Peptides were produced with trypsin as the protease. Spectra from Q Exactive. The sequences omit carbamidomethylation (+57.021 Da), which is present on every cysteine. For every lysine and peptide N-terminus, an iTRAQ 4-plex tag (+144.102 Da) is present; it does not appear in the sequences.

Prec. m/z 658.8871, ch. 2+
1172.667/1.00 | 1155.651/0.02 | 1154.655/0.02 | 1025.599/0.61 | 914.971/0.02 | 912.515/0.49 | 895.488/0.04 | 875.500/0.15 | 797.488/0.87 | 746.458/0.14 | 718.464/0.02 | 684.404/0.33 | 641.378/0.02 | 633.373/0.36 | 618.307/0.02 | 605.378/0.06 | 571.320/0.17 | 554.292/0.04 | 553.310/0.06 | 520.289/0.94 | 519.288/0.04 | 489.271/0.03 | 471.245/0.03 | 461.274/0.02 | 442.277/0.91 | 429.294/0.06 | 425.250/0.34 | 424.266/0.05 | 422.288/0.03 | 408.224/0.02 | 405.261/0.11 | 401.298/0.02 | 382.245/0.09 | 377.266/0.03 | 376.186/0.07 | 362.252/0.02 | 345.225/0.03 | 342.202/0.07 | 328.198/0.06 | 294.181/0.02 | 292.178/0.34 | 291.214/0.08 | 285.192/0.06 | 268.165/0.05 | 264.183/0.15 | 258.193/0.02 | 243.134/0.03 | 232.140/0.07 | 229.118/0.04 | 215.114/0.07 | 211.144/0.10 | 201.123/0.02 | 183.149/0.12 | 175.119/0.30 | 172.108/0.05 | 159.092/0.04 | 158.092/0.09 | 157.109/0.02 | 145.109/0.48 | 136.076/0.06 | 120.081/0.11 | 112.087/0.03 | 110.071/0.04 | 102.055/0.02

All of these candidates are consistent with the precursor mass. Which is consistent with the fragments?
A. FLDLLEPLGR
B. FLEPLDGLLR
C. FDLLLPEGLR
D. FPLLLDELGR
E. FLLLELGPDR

A; FLDLLEPLGR. Match counts for b and y ions: 15 for A, 5 for B, 10 for C, 5 for D and 5 for E.

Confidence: firm, 99%
Peak assignments: [(520.289, "b3"), (442.277, "y4"), (797.488, "y7"), (1025.599, "y9"), (912.515, "y8"), (145.109, "whole tag"), (633.373, "b4"), (292.178, "b1"), (425.250, "y4-NH3"), (684.404, "y6"), (175.119, "y1"), (571.320, "y5"), (875.500, "b6"), (264.183, "a1"), (746.458, "b5"), (183.149, "int PL-CO"), (120.081, "immonium F"), (405.261, "b2"), (211.144, "int PL"), (158.092, "y1-NH3"), (232.140, "y2"), (342.202, "int LDL"), (215.114, "y2-NH3"), (605.378, "a4"), (553.310, "y5-H2O"), (328.198, "y3-NH3"), (424.266, "y4-H2O"), (268.165, "int PLG"), (229.118, "int LD"), (895.488, "y8-NH3"), (554.292, "y5-NH3"), (112.087, "immonium R-NH3"), (243.134, "int LE"), (377.266, "a2"), (471.245, "int DLLE"), (345.225, "y3"), (201.123, "int LD-CO"), (718.464, "a5"), (102.055, "immonium E"), (157.109, "y1-H2O")]